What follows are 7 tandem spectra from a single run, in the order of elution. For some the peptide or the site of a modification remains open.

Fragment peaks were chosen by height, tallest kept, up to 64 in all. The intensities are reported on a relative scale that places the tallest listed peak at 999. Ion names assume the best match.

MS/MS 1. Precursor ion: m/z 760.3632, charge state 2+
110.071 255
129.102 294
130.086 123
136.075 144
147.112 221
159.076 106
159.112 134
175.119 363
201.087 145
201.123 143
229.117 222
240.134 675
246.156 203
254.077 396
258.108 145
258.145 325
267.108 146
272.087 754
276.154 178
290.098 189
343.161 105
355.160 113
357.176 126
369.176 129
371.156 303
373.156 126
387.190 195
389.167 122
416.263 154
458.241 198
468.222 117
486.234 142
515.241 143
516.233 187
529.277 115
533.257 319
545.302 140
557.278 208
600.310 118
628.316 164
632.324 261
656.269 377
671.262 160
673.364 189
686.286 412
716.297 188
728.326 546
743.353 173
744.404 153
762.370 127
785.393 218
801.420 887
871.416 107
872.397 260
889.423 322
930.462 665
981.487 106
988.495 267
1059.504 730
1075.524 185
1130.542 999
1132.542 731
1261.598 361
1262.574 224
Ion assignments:
- 1132.542: y10
- 240.134: b3-H2O
- 1261.598: y11
- 258.145: b3
- 889.423: y7
- 533.257: y4
- 129.102: y1-H2O
- 988.495: y8
- 632.324: y5
- 872.397: y7-NH3
- 147.112: y1
- 387.190: b4
- 516.233: y4-NH3
- 1075.524: y9
- 276.154: y2
- 743.353: y6-H2O
- 515.241: y4-H2O
- 486.234: y8-NH3++
- 369.176: b4-H2O
- 357.176: internal VQE
- 130.086: y1-NH3
- 871.416: y7-H2O
- 159.076: b2
Best candidate: GTVEGSVQEVQEEK selected as M+1 - 90%
Elemental formula: C62H103N17O27
Calculated mass: 1517.7209 Da
Backbone bonds with an ion: 10 of 13
Protein: PHD finger protein 24 (Phf24, Q80TL4)

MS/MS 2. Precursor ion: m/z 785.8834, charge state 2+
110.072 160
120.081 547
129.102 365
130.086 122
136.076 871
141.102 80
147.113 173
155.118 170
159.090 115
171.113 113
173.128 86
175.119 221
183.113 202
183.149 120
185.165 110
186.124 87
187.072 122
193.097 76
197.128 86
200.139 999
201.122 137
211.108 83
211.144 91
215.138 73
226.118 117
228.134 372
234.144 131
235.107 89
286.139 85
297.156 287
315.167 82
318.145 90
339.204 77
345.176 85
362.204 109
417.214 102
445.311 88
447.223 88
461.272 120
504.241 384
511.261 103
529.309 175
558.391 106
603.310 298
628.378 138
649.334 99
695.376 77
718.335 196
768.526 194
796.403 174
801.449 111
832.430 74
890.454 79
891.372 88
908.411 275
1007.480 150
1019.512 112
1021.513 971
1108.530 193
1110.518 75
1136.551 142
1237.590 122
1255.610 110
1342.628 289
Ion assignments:
- 1021.513: y8
- 136.076: imm(Y)
- 120.081: imm(F)
- 175.119: y1
- 796.403: y6
- 1136.551: y9
- 1237.590: y10
- 171.113: b2
- 511.261: y8++
- 417.214: b4-H2O
- 649.334: y5
Best candidate: LGYTDPQFTELMR - 99%
Elemental formula: C70H107N17O22S
Calculated mass: 1569.7497 Da
Precursor error: +1.6 ppm
Backbone bonds with an ion: 7 of 12
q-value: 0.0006
Termini: one end was not made by the enzyme

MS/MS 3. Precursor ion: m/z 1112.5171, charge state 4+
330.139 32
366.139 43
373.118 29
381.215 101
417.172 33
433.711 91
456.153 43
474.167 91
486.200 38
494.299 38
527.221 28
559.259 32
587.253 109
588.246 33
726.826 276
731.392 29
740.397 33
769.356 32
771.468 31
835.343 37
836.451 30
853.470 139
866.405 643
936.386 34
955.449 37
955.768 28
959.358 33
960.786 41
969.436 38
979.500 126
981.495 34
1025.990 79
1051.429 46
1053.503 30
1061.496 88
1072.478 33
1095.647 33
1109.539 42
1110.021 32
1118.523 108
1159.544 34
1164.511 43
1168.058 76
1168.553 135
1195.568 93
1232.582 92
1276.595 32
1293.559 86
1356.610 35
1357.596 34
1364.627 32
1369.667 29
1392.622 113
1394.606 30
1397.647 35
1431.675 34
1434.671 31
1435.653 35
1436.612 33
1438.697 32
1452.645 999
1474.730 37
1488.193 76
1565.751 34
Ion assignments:
- 1452.645: y12
- 866.405: y7
- 726.826: y12++
- 1168.553: b21++ isotope
- 979.500: y8
- 1392.622: b12
- 587.253: internal PC(cam)SEL
- 1118.523: b20++
- 381.215: y3
- 1195.568: y10
- 433.711: y7++
- 474.167: internal PC(cam)SE
- 1061.496: b19++
- 1293.559: b11
- 1025.990: b18++
- 1488.193: b28-NH3++
- 1168.058: b21++
- 1051.429: b9
- 1164.511: b10
- 486.200: internal LPC(cam)D
- 969.436: b17++
- 494.299: y4
- 835.343: b7
- 1565.751: y13
- 1159.544: b21-NH3++
- 1431.675: b27-NH3++
- 936.386: b8
- 1110.021: b20-NH3++
- 1364.627: a12
- 769.356: y6
- 373.118: internal PC(cam)D
Best candidate: DDSPKEYTDLEVSNKSEIANVQSGANSLPC(cam)SELPC(cam)DLSFK selected as M+3 - 55%; alternatively DDSPKEYTDLEVSNKSEIANVQ(deam)SGANSLPC(cam)SELPC(cam)DLSFK selected as M+2 - 15%; alternatively DDSPKEYTDLEVSNKSEIANVQSGAN(deam)SLPC(cam)SELPC(cam)DLSFK selected as M+2 - 10%; alternatively DDSPKEYTDLEVSNKSEIAN(deam)VQSGANSLPC(cam)SELPC(cam)DLSFK selected as M+2 - 5%
Protein: Reticulon-4 (Rtn4, Q99P72)

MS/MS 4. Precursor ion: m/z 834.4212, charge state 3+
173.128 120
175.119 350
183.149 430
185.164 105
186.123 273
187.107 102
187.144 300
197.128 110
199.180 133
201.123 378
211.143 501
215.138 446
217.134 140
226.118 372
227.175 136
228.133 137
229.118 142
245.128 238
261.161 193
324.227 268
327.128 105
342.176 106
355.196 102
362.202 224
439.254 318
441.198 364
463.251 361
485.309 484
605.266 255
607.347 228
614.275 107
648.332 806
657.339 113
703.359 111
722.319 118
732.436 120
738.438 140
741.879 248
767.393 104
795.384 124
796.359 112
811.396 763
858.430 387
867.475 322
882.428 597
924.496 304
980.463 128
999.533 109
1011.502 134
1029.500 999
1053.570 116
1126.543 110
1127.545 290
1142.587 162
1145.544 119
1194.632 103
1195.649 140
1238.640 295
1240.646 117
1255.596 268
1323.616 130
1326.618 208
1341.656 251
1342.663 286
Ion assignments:
- 1029.500: y10
- 648.332: y7
- 811.396: y8
- 882.428: y9
- 211.143: b2
- 215.138: internal TI
- 183.149: a2
- 201.123: internal ID-CO
- 463.251: y5
- 867.475: b8
- 439.254: b4
- 924.496: b9
- 187.144: internal TI-CO
- 1342.663: b13-NH3
- 186.123: y2-H2O
- 324.227: b3
- 1341.656: b13-H2O
- 607.347: b6-H2O
- 362.202: y4
- 261.161: internal IF
- 1142.587: y11
- 229.118: internal ID
- 738.438: b7
- 227.175: internal II
- 1011.502: y10-H2O
- 199.180: internal II-CO
- 197.128: internal TI-H2O
- 187.107: y2-NH3
Best candidate: PIIDSVLEGYNGTIFAYGQTGTGK - 99%
Elemental formula: C113H173N27O37
Calculated mass: 2500.2486 Da
Precursor error: -2.7 ppm
Backbone bonds with an ion: 13 of 23
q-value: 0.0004
Protein: Kinesin-like protein KIF3A (Kif3a, P28741)

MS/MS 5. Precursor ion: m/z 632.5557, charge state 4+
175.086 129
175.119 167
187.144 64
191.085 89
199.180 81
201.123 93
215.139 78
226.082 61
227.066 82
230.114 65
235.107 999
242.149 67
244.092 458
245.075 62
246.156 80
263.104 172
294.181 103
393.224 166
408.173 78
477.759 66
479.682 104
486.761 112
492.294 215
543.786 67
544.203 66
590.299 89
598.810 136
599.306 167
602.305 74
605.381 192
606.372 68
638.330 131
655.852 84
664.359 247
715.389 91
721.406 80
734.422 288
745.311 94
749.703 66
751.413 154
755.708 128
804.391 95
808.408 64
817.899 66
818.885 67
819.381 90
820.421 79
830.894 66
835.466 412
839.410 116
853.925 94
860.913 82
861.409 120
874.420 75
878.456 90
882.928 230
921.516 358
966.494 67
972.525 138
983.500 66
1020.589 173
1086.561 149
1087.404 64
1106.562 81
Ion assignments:
- 235.107: a2
- 835.466: y7
- 734.422: y6
- 664.359: y11++
- 492.294: y4
- 605.381: y5
- 263.104: b2
- 599.306: y10-NH3++
- 175.119: y1
- 393.224: y3
- 1086.561: y9
- 972.525: y8
- 598.810: y10-H2O++
- 755.708: y19+++
- 486.761: y8++
- 853.925: y14++
- 655.852: y11-NH3++
- 246.156: y2
- 242.149: internal QI
- 543.786: y9++
- 477.759: y8-H2O++
- 1087.404: b9
Best candidate: DFTSEQIDEILQNHTEIVFAR and a sodium ion in place of a proton (+21.982 Da), position not fixed by the fragments - 90%
Protein: Sodium/potassium-transporting ATPase subunit alpha-3 (Atp1a3, Q6PIC6)

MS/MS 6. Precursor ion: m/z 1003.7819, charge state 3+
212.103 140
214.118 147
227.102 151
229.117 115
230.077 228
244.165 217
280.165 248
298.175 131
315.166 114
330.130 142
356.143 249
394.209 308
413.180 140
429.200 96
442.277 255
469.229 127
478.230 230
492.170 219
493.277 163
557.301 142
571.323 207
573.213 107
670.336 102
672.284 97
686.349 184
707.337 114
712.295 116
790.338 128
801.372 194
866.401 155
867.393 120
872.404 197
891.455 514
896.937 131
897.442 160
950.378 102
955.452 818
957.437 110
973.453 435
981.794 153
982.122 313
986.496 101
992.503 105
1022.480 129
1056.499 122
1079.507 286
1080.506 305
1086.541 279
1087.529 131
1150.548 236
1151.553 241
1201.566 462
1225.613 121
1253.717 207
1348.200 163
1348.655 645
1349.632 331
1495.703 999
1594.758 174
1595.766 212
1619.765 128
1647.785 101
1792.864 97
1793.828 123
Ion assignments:
- 955.452: y9
- 891.455: y9-CH4SO
- 478.230: y9++
- 230.077: b2
- 492.170: b4
- 244.165: y2
- 801.372: y7
- 469.229: y9-H2O++
- 1056.499: y10
- 992.503: y10-CH4SO
Best candidate: DNFDIGEVC(cam)PWEVYDLTPGPM(ox)PSEPK selected as M+1 - 90%
Elemental formula: C134H194N30O45S2
Calculated mass: 3007.3256 Da
Backbone bonds with an ion: 6 of 25
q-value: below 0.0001
Protein: Metabotropic glycine receptor (Gpr158, Q8C419)

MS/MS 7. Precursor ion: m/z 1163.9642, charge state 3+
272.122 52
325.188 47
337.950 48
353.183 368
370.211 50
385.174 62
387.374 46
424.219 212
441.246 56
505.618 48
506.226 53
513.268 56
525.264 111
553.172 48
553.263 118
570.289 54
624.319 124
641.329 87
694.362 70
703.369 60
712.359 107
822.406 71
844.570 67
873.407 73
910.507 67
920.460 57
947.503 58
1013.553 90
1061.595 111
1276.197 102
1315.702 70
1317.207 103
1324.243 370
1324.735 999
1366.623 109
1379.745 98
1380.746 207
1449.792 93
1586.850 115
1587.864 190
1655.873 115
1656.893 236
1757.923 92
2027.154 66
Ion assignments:
- 1324.735: y25++ isotope
- 1324.243: y25++
- 353.183: b3-NH3
- 424.219: b4-NH3
- 1587.864: y14 isotope
- 553.263: b5-NH3
- 1586.850: y14
- 525.264: y4
- 712.359: b7
- 1379.745: y26-NH3++
- 1449.792: y13
- 641.329: b6
- 822.406: b8-H2O
- 1315.702: y25-NH3++
- 694.362: b7-H2O
- 920.460: b9-NH3
- 441.246: b4
- 570.289: b5
- 272.122: internal AEA
- 370.211: b3
Best candidate: QLQAEAAQPPALNVVEAAVHAENLITALVNTYK selected as M+3 - 65%; alternatively QLQAEAAQPPALNVVEAAVHAEN(deam)LITALVNTYK selected as M+2 - 15%; alternatively QLQAEAAQPPALN(deam)VVEAAVHAENLITALVNTYK selected as M+2 - 10%
Protein: Ectopic P granules protein 5 homolog (Epg5, Q80TA9)

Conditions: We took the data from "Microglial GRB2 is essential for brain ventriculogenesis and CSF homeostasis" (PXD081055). Organism(s): Mus musculus. Experimental condition: material: whole brain; genotype: microglia-specific Grb2 knockout (Cx3cr1-Cre Grb2 fl/fl); health: hydrocephalus. Proteins were digested with trypsin. Spectra were recorded on Q Exactive Plus using HCD fragmentation.